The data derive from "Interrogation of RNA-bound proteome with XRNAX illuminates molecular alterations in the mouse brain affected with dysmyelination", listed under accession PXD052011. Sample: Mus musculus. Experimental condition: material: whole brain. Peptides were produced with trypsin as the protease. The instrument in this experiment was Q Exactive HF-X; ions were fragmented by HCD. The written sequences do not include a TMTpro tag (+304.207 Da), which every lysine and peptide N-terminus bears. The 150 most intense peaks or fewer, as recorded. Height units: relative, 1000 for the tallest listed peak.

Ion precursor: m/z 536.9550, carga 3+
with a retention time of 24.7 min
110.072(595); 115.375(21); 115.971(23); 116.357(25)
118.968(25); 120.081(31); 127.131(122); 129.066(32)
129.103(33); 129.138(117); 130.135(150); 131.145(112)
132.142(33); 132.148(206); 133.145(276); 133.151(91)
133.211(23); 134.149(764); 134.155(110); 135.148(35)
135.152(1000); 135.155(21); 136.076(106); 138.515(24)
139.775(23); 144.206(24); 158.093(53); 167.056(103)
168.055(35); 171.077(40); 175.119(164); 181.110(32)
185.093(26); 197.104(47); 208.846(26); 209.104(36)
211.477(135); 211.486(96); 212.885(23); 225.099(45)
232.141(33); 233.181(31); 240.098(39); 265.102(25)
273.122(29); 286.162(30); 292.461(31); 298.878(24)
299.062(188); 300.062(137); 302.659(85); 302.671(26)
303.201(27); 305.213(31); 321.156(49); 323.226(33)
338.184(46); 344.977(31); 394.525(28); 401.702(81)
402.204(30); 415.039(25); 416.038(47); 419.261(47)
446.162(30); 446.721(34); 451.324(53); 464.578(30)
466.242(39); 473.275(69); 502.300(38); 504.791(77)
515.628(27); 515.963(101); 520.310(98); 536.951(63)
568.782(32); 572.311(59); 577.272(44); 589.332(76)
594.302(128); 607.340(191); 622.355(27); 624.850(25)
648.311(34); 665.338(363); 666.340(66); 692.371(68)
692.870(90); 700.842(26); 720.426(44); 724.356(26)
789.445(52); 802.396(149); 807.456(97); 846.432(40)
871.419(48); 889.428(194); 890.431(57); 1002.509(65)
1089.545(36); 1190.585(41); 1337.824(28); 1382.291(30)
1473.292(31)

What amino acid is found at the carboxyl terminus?
Arginine (R)

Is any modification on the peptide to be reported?
Negative.

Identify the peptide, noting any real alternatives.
{"NTSLSHAQQYR": "99%"}

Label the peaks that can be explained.
y1 at 175.12; y2 at 338.18; y3 at 466.24; y4 at 594.30; y5 at 665.34; y6 at 802.40; y6^2+ at 401.70; y7 at 889.43; y8 at 1002.51; y9 at 1089.55; y10 at 1190.59; b1 at 419.26; b2 at 520.31; b3 at 607.34; b4 at 720.43; b5 at 807.46; b8^2+ at 572.31; y1-NH3 at 158.09; y2-NH3 at 321.16; y4-NH3 at 577.27; y5-NH3 at 648.31; y7-H2O at 871.42; b2-H2O at 502.30; b3-H2O at 589.33; b5-H2O at 789.45; precursor^3+ at 536.95; internal HA-CO at 181.11; internal SH-CO at 197.10; internal HA at 209.10; internal SH at 225.10; immonium H at 110.07; immonium Y at 136.08; intact tag at 305.21; reporter at 127.13; reporter at 129.14; reporter at 130.14; reporter at 131.15; reporter at 132.14; reporter at 132.15; reporter at 133.15; reporter at 133.15; reporter at 134.15; reporter at 134.16; reporter at 135.15; reporter at 135.15; reporter at 135.16; y6^2+ isotope at 402.20; y5 isotope at 666.34; y7 isotope at 890.43

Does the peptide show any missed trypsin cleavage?
The peptide contains none.

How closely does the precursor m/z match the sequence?
Calculated m/z: 536.9520; error: +5.7 ppm.

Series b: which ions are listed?
b1, b2, b3, b4, b5 and b8.